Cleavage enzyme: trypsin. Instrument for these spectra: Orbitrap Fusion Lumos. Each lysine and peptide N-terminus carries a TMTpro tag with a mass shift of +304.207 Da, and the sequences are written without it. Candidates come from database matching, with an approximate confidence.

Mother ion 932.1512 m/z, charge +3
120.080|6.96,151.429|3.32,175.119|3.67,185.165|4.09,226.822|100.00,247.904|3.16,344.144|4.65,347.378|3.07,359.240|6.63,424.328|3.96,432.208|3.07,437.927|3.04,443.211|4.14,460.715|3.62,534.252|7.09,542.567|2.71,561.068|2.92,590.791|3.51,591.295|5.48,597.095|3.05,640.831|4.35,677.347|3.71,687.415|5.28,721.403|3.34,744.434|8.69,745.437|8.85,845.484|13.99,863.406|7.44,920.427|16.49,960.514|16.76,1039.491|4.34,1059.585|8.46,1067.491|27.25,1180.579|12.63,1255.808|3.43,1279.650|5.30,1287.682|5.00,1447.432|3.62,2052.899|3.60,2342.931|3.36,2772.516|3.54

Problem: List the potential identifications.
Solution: AEGDGEGFIVIDDLVDTGGTAVAIR (0.99)

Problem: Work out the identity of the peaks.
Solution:
m/z 120.080: imm. F
m/z 175.119: y1
m/z 344.144: internal-IDD
m/z 359.240: y3
m/z 443.211: internal-VIDD
m/z 677.347: b4
m/z 687.415: y7
m/z 744.434: y8
m/z 845.484: y9
m/z 863.406: b6
m/z 920.427: b7
m/z 960.514: y10
m/z 1059.585: y11
m/z 1067.491: b8
m/z 1180.579: b9
m/z 1279.650: b10
m/z 1287.682: y13

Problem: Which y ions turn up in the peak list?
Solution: y1, y3, y7, y8, y9, y10, y11 and y13.

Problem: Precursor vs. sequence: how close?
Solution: Using the theoretical m/z of 932.1525, one obtains an error of -1.4 ppm.

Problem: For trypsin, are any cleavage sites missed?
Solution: No site was missed.